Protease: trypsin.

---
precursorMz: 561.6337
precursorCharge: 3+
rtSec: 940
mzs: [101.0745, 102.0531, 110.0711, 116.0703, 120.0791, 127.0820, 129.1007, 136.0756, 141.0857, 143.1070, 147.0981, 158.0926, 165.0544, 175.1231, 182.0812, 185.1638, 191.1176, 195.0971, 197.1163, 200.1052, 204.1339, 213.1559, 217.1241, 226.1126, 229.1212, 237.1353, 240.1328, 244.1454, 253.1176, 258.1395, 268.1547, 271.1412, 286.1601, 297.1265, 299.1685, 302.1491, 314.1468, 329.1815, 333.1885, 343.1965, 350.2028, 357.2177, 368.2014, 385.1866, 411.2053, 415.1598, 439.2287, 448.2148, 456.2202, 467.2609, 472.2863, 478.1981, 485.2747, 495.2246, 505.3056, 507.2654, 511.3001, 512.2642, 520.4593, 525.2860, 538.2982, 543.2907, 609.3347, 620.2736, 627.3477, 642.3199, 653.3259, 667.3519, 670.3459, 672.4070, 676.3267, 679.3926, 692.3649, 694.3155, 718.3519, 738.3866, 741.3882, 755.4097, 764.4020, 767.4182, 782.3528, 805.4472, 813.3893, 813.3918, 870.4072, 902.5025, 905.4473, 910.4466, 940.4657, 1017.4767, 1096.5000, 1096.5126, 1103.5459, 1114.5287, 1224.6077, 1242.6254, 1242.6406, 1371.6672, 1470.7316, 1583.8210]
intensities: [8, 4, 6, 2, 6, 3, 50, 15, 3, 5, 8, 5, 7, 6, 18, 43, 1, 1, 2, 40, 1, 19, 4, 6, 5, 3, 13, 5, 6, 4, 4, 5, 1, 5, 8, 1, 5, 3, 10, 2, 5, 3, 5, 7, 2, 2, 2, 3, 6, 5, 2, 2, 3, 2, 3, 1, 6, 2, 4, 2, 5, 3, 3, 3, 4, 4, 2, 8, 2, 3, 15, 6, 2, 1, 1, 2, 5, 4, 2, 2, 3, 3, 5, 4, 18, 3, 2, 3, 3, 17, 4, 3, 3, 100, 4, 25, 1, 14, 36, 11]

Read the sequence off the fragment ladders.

Precursor m/z 561.6337 at 3+ works out to 1681.879 Da neutral mass.

Start at 19.018 (water plus a proton) and follow the y series from the C-terminus:
y ion 333.1885: +314.1707 = a gap that may be K + W (this step gives no order)
y ion 448.2148: +115.0263 = D
y ion 676.3267: +228.1119 = a gap that may be D + L/I, or E + V, or M + P (this step gives no order)
y ion 813.3893: +137.0626 = H
y ion 870.4072: +57.0179 = G
y ion 1017.4767: +147.0695 = F
y ion 1114.5287: +97.0520 = P
y ion 1242.6254: +128.0967 = K
y ion 1371.6672: +129.0418 = E
y ion 1470.7316: +99.0644 = V
y ion 1583.8210: +113.0894 = L/I
Subtract the last y ion from the whole peptide (MH+): 99.07 = V

Combined: VLVEKPFGH{228.1119}D{314.1707}. These steps give only the mass of each gap. L is written for L/I.

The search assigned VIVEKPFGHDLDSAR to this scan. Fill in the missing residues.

228.1119: DL, 228.111 by calculation
314.1707: SAR, 314.170 by calculation
The whole peptide comes to 1681.879 Da, against 1681.879 measured.

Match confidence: 0.99
What each peak is:
110.07	imm(H)
120.08	imm(F)
158.09	y1-NH3
185.16	a2
302.15	internal-PFG
333.19	y3
448.21	y4
543.29	y5-H2O
609.33	b11-H2O++
676.33	y6
813.39	y7
870.41	y8
1017.48	y9
1096.51	y10-H2O
1114.53	y10
1224.61	y11-H2O
1242.63	y11
1371.67	y12
1470.73	y13
1583.82	y14